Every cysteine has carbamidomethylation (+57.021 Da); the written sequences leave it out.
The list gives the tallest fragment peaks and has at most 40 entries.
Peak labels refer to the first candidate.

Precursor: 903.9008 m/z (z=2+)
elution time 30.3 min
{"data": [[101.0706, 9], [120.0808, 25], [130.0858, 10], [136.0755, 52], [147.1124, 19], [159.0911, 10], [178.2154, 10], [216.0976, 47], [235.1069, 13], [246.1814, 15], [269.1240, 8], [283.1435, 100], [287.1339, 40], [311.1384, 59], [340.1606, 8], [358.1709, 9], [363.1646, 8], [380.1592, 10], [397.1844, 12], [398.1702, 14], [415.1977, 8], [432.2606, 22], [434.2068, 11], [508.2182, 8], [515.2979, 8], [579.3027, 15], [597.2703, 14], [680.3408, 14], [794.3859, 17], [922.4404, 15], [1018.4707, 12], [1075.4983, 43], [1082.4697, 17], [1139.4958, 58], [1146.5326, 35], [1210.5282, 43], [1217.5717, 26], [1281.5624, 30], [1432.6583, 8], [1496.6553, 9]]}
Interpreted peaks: y1 at 147.1124, y2 at 246.1814, y3 at 432.2606, y4 at 579.3027, y5 at 680.3408, y6 at 794.3859, y7 at 922.4404, y8 at 1082.4697, y9 at 1139.4958, y10 at 1210.5282, y11 at 1281.5624, y13 at 1496.6553, b2 at 311.1384, b3 at 398.1702, b5 at 597.2703, y1-17 at 130.0858, y4-64 at 515.2979, y8-64 at 1018.4707, y9-64 at 1075.4983, y10-64 at 1146.5326, y11-64 at 1217.5717, y13-64 at 1432.6583, b3-18 at 380.1592, b4-18 at 508.2182, a2 at 283.1435, int SQ at 216.0976, int FS at 235.1069, int SQA-18 at 269.1240, int SQA at 287.1339, int SQAA at 358.1709, int FSQ at 363.1646, int FSQA at 434.2068, immonium Q at 101.0706, immonium F at 120.0808, immonium Y at 136.0755, immonium W at 159.0911
Shortlist:
* YFSQAAGCQNTM[+15.9949]WVK (confidence 0.99)
Modified residues: oxidation on M12; Monoisotopic mass: 1805.7865 Da; Precursor mass error: +0.3 ppm; Neutral mass: 1805.787 Da

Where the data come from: Experimental condition: run type: standard; material: synthetic tryptic peptide pool. Instrument used: Orbitrap Fusion ETD. Fragmentation used: HCD. Origin: chemical peptide synthesis.